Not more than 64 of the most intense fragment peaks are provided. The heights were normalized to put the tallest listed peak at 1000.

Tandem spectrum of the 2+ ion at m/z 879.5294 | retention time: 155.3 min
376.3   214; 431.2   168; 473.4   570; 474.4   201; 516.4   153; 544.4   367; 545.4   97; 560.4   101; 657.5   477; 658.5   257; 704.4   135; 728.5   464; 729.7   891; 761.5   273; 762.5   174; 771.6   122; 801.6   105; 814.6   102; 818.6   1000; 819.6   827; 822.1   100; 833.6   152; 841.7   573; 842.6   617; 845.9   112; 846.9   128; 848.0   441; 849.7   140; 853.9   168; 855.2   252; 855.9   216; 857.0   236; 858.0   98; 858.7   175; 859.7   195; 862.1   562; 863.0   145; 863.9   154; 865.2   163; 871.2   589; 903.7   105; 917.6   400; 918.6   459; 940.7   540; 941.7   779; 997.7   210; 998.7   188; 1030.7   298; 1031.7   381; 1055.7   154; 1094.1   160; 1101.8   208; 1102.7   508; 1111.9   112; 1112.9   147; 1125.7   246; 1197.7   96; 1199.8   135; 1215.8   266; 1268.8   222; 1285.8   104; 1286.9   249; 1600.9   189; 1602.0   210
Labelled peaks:
  376.3 y1 +K[TMT6plex]
  473.4 y2 +P
  560.4 y3 +S
  704.4 y5 +GS
  761.5 y6 +G
  818.6 y7 +G
  917.6 y8 +V
  1030.7 y9 +L
  1101.8 y10 +A
  431.2 b2 +[TMT6plex]-SN
  544.4 b3 +L
  657.5 b4 +L
  728.5 b5 +A
  841.7 b6 +L
  940.7 b7 +V
  997.7 b8 +G
  1111.9 b10 +GG
  1285.8 b12 +SS
  1268.8 b12-NH3
  516.4 a3
  474.4 y2 isotope
  545.4 b3 isotope
  658.5 b4 isotope
  762.5 y6 isotope
Matches:
  [TMT6plex]-SNLLALVGGGSSPK[TMT6plex]: firm, 99%
Modifications: a TMT 6/10/11-plex tag on the N-terminus and a TMT 6/10/11-plex tag on K14
Monoisotopic mass: 1757.0453 Da
Matched intensity: 40%
Backbone bonds with an ion: 12 of 13
From protein: WD repeat domain phosphoinositide-interacting protein 4 (WDR45, Q9Y484)
Residues: 60-73
Species: Homo sapiens
Order not fixed by the main ion series: S1-N2

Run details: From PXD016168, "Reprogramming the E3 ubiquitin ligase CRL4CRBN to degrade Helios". Origin (species): Homo sapiens. Recorded for this sample: run type: fraction series; strain: Jurkat; material: cells; health: T-cell acute lymphoblastic leukemia cell line; time: 4 hours; tmt channels: vehicle (DMSO) x3, ALV1 1 µM, ALV2 1 µM; fraction: 16. Protein digestion was performed with trypsin. Fragmentation was carried out by CID, with Orbitrap Fusion Lumos as the instrument. The fragment scans are low resolution (about ±0.5 m/z).